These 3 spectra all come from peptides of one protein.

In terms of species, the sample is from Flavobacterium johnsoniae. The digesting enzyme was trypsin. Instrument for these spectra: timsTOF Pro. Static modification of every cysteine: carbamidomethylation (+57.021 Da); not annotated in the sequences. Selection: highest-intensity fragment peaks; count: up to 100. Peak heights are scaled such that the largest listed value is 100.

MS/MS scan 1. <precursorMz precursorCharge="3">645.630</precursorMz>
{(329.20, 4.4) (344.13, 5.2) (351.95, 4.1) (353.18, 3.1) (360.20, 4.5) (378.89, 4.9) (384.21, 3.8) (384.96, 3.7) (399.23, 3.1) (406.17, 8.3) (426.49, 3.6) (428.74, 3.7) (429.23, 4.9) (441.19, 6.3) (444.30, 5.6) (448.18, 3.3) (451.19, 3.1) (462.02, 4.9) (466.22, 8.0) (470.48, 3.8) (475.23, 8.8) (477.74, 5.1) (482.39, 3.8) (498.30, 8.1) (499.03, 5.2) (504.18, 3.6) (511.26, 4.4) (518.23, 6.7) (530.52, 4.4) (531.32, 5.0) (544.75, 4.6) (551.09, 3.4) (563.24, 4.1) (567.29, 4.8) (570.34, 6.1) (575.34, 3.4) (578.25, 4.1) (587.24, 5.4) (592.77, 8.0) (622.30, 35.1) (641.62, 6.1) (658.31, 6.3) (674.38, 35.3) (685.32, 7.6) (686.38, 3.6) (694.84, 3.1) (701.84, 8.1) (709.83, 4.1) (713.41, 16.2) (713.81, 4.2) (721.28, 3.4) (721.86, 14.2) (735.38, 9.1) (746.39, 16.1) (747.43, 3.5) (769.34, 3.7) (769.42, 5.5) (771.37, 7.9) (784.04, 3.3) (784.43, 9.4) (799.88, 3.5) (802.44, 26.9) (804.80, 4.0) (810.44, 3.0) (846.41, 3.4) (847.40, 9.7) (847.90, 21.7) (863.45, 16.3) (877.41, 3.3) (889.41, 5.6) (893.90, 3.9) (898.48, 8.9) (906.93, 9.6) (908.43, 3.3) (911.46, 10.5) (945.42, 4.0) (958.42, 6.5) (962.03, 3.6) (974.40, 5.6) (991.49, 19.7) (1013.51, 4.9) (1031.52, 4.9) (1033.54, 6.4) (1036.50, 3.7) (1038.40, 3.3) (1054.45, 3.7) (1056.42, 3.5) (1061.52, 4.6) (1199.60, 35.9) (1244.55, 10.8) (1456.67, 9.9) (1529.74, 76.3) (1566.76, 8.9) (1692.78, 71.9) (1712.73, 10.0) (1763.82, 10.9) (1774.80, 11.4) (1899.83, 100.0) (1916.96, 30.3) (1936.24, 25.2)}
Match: NQYSGWHAQQLFDQGR, probability 99%
Ion assignments: 360.20 y3, 406.17 b3, 448.18 internal-FDQG, 475.23 y4, 622.30 y5, 721.86 y12++, 735.38 y6, 846.41 y7-NH3, 863.45 y7, 991.49 y8, 1054.45 b9-H2O, 1199.60 y10, 1529.74 y13, 1692.78 y14

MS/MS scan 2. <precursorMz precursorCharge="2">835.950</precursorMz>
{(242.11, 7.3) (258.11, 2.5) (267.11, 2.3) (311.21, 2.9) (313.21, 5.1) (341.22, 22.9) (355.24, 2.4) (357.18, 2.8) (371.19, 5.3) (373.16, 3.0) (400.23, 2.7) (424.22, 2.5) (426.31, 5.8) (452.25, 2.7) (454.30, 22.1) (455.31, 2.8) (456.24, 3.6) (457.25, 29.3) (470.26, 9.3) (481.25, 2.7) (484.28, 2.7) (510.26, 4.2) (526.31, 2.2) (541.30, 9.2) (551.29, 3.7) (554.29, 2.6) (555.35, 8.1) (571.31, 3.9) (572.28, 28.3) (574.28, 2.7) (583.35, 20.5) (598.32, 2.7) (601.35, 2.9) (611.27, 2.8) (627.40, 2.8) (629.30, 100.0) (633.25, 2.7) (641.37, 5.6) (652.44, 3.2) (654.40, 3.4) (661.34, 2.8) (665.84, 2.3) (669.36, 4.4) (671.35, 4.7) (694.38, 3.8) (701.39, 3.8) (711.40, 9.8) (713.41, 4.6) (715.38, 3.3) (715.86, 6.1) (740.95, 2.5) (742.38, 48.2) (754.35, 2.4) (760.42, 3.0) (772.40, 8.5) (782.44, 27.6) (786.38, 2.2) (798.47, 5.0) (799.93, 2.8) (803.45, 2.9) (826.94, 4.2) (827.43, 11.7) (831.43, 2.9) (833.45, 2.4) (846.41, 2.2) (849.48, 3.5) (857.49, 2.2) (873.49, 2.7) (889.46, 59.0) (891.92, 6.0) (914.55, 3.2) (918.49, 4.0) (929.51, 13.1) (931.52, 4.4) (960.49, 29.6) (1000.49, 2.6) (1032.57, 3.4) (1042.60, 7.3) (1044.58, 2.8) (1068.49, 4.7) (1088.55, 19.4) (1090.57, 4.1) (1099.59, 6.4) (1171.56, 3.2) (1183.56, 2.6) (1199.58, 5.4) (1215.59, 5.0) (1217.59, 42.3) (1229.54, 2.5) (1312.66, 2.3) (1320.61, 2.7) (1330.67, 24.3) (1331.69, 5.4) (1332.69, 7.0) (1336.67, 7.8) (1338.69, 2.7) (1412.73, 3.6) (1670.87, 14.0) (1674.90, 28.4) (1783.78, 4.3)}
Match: GAIVIEQAFLGDGPQR, probability 99%
Ion assignments: 258.11 internal-EQ, 341.22 b4, 371.19 internal-IEQ, 400.23 y3, 426.31 a5, 454.30 b5, 457.25 y4, 470.26 internal-VIEQ, 555.35 a6, 572.28 y5, 583.35 b6, 629.30 y6, 665.84 y12++, 694.38 b7-NH3, 711.40 b7, 715.38 y13++, 742.38 y7, 782.44 b8, 826.94 prec-H2O++, 827.43 prec-NH3++, 889.46 y8, 929.51 b9, 960.49 y9, 1042.60 b10, 1088.55 y10, 1199.58 y11-H2O, 1217.59 y11, 1312.66 y12-H2O, 1330.67 y12, 1412.73 y13-NH3

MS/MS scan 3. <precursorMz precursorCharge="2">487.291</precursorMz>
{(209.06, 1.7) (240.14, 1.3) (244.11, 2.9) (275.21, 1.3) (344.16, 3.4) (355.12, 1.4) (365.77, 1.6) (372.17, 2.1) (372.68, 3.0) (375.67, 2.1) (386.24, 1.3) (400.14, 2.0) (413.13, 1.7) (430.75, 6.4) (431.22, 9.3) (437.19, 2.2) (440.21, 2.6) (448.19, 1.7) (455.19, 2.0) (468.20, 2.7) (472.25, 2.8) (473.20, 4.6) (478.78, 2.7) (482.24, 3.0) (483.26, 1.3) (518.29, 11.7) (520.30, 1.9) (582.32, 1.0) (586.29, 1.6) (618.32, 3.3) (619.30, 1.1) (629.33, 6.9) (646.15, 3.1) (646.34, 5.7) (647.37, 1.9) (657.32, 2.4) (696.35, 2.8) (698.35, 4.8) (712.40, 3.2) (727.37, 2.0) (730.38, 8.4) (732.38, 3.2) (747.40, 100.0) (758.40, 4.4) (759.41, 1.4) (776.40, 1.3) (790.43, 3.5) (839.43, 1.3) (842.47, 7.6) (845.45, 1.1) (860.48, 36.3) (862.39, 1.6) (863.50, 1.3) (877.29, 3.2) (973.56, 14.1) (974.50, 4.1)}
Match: IITQNEKK, probability 99%
Ion assignments: 275.21 y2, 344.16 internal-TQN, 386.24 y3-H2O, 430.75 y7++, 473.20 internal-TQNE, 518.29 y4, 629.33 y5-NH3, 646.34 y5, 747.40 y6, 842.47 y7-H2O, 860.48 y7, 973.56 prec

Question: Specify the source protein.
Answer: Glycosyltransferase involved in cell wall bisynthesis (SAMN05444388_105266, A0A1M5P7M4).

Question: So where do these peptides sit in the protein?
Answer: GAIVIEQAFLGDGPQR (49-64), IITQNEKK (149-156), NQYSGWHAQQLFDQGR (177-192).

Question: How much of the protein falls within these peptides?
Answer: 40 of 249 residues, which is 16%.